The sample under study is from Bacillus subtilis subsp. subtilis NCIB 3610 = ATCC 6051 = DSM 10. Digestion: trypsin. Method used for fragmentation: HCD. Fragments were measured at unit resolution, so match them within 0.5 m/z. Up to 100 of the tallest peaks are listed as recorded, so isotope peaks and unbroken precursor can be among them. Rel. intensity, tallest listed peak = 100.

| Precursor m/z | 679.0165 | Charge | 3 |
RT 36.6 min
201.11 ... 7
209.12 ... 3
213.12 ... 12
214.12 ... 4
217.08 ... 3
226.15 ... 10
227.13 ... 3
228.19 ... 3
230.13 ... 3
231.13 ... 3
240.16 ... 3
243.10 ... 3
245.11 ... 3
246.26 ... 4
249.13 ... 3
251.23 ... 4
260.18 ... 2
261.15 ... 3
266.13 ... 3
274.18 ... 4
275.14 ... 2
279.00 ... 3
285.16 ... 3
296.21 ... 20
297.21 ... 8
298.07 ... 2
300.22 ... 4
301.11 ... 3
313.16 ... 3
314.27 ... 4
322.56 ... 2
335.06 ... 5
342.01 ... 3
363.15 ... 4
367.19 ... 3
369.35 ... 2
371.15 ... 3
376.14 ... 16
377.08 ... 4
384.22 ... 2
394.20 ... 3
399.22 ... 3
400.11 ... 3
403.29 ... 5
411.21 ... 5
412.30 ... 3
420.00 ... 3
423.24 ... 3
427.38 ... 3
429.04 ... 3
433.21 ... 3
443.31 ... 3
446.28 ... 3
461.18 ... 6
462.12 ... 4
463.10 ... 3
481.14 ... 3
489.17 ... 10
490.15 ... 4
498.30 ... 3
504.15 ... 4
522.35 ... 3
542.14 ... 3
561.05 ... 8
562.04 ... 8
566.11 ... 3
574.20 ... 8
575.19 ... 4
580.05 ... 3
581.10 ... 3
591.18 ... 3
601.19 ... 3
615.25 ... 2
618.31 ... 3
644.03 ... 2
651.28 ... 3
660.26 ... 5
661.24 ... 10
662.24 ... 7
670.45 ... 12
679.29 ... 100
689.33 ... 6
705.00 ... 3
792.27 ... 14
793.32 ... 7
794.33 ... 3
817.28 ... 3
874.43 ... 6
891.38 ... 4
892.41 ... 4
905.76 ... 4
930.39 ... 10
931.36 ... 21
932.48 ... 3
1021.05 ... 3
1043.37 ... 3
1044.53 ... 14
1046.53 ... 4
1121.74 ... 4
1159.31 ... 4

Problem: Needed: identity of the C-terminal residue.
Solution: It is arginine (R).

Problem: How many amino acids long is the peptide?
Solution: Length: 17 residues.

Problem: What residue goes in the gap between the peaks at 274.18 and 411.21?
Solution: The spacing comes out at 137.03. That corresponds to histidine (H), residue mass 137.06.

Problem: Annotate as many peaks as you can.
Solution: 274.18: y2, 411.21: y3, 574.20: y4, 792.27: y6, 891.38: y7, 561.05: y9^2, 661.24: y11^2, 226.15: b2, 601.19: b5, 931.36: b16^2, 793.32: y6+i

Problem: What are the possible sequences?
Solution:
  PKPDYLISTEVSMYHVR (confident)

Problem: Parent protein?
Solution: Heme-degrading monooxygenase HmoA (hmoA, O31534), residues 83 to 99.

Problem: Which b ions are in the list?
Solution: b2, b5 and b16.